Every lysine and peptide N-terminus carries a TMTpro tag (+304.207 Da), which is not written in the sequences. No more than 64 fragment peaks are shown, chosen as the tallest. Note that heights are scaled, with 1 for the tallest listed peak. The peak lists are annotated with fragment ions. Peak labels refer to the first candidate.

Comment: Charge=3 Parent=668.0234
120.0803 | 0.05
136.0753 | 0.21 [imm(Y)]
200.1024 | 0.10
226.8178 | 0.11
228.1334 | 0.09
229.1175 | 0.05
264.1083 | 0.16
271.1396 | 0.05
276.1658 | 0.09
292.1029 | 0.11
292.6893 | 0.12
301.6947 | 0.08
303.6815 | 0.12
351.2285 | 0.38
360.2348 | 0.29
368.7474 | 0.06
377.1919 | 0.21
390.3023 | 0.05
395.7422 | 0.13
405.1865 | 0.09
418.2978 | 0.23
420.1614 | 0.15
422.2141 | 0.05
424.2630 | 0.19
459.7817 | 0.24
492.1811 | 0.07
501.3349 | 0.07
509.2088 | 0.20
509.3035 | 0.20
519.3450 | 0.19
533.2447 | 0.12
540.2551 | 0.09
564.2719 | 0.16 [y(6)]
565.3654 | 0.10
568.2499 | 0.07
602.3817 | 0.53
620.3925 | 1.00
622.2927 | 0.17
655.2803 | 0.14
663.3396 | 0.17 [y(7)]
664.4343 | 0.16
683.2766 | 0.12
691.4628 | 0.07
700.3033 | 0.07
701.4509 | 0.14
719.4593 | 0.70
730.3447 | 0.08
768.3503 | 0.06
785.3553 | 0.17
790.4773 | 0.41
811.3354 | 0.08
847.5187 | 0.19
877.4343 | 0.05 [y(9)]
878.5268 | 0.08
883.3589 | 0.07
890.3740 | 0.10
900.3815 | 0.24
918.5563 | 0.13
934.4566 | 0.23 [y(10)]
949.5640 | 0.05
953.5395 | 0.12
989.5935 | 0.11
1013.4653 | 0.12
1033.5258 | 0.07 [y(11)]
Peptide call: GYPLAYVGDVVGTGSSR [very likely]
Mods: only the fixed ones; Calculated monoisotopic mass: 2001.0492 Da; Precursor error: -0.4 ppm; Explained intensity: 9%; Backbone bonds with an ion: 5 of 16; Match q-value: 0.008; Measured neutral mass: 2001.048 Da; Order taken from the database: G1-Y6, D9-V10, G12-R17

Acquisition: Proteolysis was carried out with trypsin. Acquisition instrument: Orbitrap Fusion Lumos.